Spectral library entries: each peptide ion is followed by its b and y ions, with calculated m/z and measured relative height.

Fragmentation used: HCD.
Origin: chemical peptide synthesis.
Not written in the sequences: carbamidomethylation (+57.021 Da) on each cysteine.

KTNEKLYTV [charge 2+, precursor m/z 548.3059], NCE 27
118.09 : 9 [y1]
219.13 : 100 [y2]
230.15 : 12 [b2]
237.12 : 6 [b4(2+)]
344.19 : 3 [b3]
382.20 : 17 [y3]
439.24 : 25 [b7(2+)]
473.24 : 22 [b4]
489.77 : 75 [b8(2+)]
495.28 : 3 [y4]
601.33 : 25 [b5]
623.38 : 14 [y5]
714.41 : 34 [b6]
752.42 : 8 [y6]
866.46 : 41 [y7]
877.48 : 77 [b7]
967.51 : 83 [y8]
978.53 : 11 [b8]

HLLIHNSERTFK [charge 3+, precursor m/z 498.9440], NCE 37
147.11 : 19 [y1]
251.15 : 100 [b2]
276.17 : 2 [y4(2+)]
294.18 : 7 [y2]
307.69 : 20 [b5(2+)]
364.23 : 73 [b3]
364.71 : 10 [b6(2+)]
384.21 : 3 [y6(2+)]
395.23 : 4 [y3]
408.23 : 1 [b7(2+)]
441.23 : 3 [y7(2+)]
477.32 : 59 [b4]
509.76 : 47 [y8(2+)]
550.80 : 3 [b9(2+)]
551.33 : 11 [y4]
566.30 : 10 [y9(2+)]
601.33 : 1 [b10(2+)]
614.38 : 5 [b5]
622.84 : 7 [y10(2+)]
679.38 : 7 [y11(2+)]
680.37 : 12 [y5]
767.40 : 39 [y6]
881.45 : 61 [y7]
1018.51 : 19 [y8]
1131.59 : 4 [y9]

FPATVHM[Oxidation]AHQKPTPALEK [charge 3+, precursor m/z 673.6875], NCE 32
147.11 : 33 [y1]
245.13 : 52 [b2]
276.16 : 22 [y2]
316.17 : 19 [b3]
378.22 : 3 [y7(2+)]
389.24 : 14 [y3]
417.21 : 16 [b4]
442.27 : 5 [y8(2+)]
460.28 : 3 [y4]
504.74 : 6 [b9(2+)]
516.28 : 8 [b5]
557.33 : 48 [y5]
568.77 : 10 [b10(2+)]
574.82 : 10 [y10(2+)]
610.34 : 11 [y11(2+)]
632.82 : 13 [b11(2+)]
653.34 : 6 [b6]
658.38 : 6 [y6]
683.86 : 17 [y12(2+)]
752.39 : 59 [y13(2+)]
755.43 : 100 [y7]
780.39 : 3 [b14(2+)]
800.38 : 3 [b7]
801.92 : 29 [y14(2+)]
815.91 : 6 [b15(2+)]
852.45 : 49 [y15(2+)]
871.41 : 5 [b8]
872.45 : 10 [b16(2+)]
883.52 : 25 [y8]
887.97 : 79 [y16(2+)]
936.49 : 21 [y17(2+)]
936.97 : 30 [b17(2+)]
1008.47 : 6 [b9]
1011.58 : 8 [y9]
1136.53 : 3 [b10]
1148.64 : 8 [y10]
1219.68 : 8 [y11]
1366.71 : 3 [y12]

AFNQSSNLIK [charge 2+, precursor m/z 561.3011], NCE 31
147.11 : 33 [y1]
219.11 : 45 [b2]
260.20 : 22 [y2]
333.16 : 12 [b3]
373.28 : 8 [y3]
395.23 : 3 [y7(2+)]
452.25 : 7 [y8(2+)]
461.21 : 3 [b4]
487.32 : 8 [y4]
525.78 : 4 [y9(2+)]
548.25 : 2 [b5]
574.36 : 30 [y5]
661.39 : 93 [y6]
789.45 : 36 [y7]
862.41 : 3 [b8]
903.49 : 100 [y8]
1050.56 : 2 [y9]

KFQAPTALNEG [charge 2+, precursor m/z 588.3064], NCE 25
205.08 : 16 [y2]
276.17 : 5 [b2]
319.12 : 31 [y3]
372.71 : 5 [b7(2+)]
404.23 : 25 [b3]
429.25 : 11 [b8(2+)]
432.21 : 7 [y4]
475.27 : 43 [b4]
486.27 : 12 [b9(2+)]
503.25 : 4 [y5]
550.79 : 46 [b10(2+)]
572.32 : 3 [b5]
673.37 : 17 [b6]
701.35 : 25 [y7]
744.40 : 77 [b7]
772.38 : 10 [y8]
857.49 : 100 [b8]
971.53 : 67 [b9]

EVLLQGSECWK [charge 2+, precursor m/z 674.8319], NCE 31
147.11 : 9 [y1]
229.12 : 76 [b2]
333.19 : 15 [y2]
342.20 : 45 [b3]
447.69 : 6 [y7(2+)]
455.29 : 7 [b4]
493.22 : 21 [y3]
504.23 : 4 [y8(2+)]
560.78 : 2 [y9(2+)]
622.27 : 7 [y4]
709.30 : 12 [y5]
766.32 : 100 [y6]
894.38 : 47 [y7]
1007.46 : 47 [y8]
1120.55 : 26 [y9]

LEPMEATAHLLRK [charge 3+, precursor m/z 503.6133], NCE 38
147.11 : 22 [y1]
243.13 : 85 [b2]
303.21 : 23 [y2]
333.72 : 43 [y5(2+)]
369.24 : 11 [y6(2+)]
416.30 : 50 [y3]
419.77 : 28 [y7(2+)]
455.29 : 50 [y8(2+)]
519.81 : 76 [y9(2+)]
529.38 : 97 [y4]
585.33 : 84 [y10(2+)]
633.85 : 45 [y11(2+)]
666.44 : 93 [y5]
737.48 : 79 [y6]
838.53 : 81 [y7]
909.56 : 96 [y8]
1038.61 : 100 [y9]
1169.65 : 38 [y10]

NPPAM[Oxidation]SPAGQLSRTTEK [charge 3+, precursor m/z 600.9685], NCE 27
147.11 : 2 [y1]
212.10 : 10 [b2]
309.16 : 2 [b3]
510.28 : 2 [y9(2+)]
594.32 : 9 [y11(2+)]
637.84 : 9 [y12(2+)]
711.36 : 11 [y13(2+)]
721.38 : 2 [y6]
746.87 : 15 [y14(2+)]
795.40 : 100 [y15(2+)]
834.47 : 1 [y7]
843.93 : 2 [y16(2+)]

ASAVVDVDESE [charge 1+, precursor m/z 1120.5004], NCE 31
148.06 : 4 [y1]
159.08 : 3 [b2]
230.11 : 23 [b3]
235.09 : 12 [y2]
329.18 : 100 [b4]
364.14 : 4 [y3]
428.25 : 27 [b5]
479.16 : 4 [y4]
543.28 : 54 [b6]
578.23 : 4 [y5]
642.35 : 9 [b7]
693.26 : 4 [y6]
757.37 : 6 [b8]
792.33 : 4 [y7]